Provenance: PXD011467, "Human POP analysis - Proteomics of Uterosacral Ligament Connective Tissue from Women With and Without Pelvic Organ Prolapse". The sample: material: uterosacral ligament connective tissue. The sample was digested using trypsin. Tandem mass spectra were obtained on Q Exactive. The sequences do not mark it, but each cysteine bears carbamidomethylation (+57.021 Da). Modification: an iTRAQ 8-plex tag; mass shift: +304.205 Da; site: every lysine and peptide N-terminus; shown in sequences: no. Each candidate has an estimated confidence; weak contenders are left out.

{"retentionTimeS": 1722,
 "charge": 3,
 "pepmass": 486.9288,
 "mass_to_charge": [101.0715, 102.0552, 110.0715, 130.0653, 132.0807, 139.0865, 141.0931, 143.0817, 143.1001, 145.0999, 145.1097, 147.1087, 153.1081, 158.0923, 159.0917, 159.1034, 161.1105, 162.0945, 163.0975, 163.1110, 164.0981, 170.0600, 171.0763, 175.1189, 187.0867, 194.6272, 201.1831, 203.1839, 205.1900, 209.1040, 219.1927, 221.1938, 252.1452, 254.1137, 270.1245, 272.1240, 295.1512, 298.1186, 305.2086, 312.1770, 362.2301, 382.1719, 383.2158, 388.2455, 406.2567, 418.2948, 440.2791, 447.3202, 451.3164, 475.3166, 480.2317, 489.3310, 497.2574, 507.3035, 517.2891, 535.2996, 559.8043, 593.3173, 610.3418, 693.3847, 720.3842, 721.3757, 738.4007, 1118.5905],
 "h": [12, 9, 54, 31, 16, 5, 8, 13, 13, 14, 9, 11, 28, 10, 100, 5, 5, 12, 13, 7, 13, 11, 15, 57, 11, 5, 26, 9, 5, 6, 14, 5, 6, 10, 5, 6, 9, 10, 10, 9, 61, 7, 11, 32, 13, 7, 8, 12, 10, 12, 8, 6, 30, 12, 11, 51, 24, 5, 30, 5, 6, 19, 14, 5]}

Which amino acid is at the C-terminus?
Residue: arginine (R).

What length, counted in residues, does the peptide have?
Residues: 9.

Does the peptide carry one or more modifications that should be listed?
No, there is none to report.

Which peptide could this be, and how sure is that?
* TEWQLNAHR: 99%

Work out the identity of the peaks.
101.0715 (Imm-Q), 102.0552 (Imm-E), 110.0715 (Imm-H), 158.0923 (y1-NH3), 159.0917 (Imm-W), 175.1189 (y1), 209.1040 (int. AH), 295.1512 (y2-NH3), 312.1770 (y2), 383.2158 (y3), 406.2567 (b1), 480.2317 (y4-NH3), 497.2574 (y4), 507.3035 (a2), 517.2891 (b2-H2O), 535.2996 (b2), 593.3173 (y5-NH3), 610.3418 (y5), 693.3847 (a3), 721.3757 (b3), 738.4007 (y6)

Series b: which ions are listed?
b1, b2 and b3.

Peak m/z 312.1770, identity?
Assignment for m/z 312.1770: y2, i.e. the last 2 residues (HR), charge 1+.